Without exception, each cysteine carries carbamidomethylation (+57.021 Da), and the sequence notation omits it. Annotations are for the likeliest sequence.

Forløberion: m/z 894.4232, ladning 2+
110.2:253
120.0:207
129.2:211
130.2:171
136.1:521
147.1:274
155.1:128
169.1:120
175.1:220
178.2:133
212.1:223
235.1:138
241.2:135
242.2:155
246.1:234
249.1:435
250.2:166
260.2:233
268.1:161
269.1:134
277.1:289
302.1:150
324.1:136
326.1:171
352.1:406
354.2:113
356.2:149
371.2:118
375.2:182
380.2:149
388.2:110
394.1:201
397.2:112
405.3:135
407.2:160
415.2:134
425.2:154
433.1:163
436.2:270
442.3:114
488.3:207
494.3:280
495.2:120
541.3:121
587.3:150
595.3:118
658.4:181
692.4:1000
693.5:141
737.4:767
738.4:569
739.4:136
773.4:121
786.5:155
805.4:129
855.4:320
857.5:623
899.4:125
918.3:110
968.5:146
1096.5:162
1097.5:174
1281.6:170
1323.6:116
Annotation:
immonium F: 120.0
y1-H2O: 129.2
immonium Y: 136.1
y1: 147.1
b3: 212.1
a4: 241.2
y2-H2O: 242.2
y2: 260.2
b4: 269.1
a5: 388.2
y3: 407.2
y4: 494.3
y4 M+1: 495.2
y5: 595.3
y6: 692.4
y6 M+1: 693.5
y7: 855.4
y8: 968.5
b10: 1096.5
Suggested sequence: GGPGM[+15.9949]QEM[+15.9949]LYPTSFLK (95%)
Mods: oxidation on M5 and oxidation on M8
Mass error: +2.7 ppm
Intensity explained: 34%
Backbone bonds with an ion: 10 of 15
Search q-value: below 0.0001
Neutral mass: 1786.832 Da

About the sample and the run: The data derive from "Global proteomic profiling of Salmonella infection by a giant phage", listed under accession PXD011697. Organism: Salmonella phage SPN3US. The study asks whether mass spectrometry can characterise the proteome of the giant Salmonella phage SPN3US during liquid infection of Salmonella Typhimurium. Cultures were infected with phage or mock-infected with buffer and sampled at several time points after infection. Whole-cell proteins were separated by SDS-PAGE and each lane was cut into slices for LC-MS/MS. Sample conditions: material: cells; medium: M9CA medium with glucose. The digestion used trypsin. Instrument | Orbitrap Fusion Lumos. Fragment tolerance: 0.5 m/z.